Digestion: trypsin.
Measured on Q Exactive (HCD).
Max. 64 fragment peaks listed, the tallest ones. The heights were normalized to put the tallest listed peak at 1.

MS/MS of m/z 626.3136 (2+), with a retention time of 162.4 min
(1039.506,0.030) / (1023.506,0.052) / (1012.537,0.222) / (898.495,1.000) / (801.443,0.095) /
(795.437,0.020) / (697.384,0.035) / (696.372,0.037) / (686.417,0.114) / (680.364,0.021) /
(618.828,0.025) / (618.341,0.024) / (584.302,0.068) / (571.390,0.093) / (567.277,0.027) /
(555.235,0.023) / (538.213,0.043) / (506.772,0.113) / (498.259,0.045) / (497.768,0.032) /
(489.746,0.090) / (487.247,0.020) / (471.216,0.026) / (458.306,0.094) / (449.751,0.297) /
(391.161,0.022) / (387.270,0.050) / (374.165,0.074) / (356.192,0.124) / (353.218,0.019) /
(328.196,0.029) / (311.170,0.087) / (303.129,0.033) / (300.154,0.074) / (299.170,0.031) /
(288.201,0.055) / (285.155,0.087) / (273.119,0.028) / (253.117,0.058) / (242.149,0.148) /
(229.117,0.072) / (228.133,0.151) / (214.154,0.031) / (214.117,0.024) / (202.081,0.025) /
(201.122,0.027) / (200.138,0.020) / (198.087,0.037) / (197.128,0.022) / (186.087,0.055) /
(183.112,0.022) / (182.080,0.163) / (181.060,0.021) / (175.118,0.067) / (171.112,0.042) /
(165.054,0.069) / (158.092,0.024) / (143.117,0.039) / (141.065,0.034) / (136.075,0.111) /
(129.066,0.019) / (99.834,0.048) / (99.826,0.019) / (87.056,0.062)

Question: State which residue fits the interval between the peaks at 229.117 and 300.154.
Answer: It works out to 71.037, which fits alanine (A) (residue mass 71.037).

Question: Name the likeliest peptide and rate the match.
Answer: LDAVNAITSNAY [confident, 99%]

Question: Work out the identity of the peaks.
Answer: 182.080 [y(1)], 253.117 [y(2)], 555.235 [y(5)], 1023.506 [y(10)], 229.117 [b(2)], 300.154 [b(3)], 584.302 [b(6)], 697.384 [b(7)], 538.213 [y(5)-NH3], 567.277 [b(6)-NH3], 680.364 [b(7)-NH3], 201.122 [a(2)], 87.056 [immonium N], 136.075 [immonium Y]

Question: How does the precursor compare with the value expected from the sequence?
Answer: Calc. m/z 626.3144, error -1.3 ppm.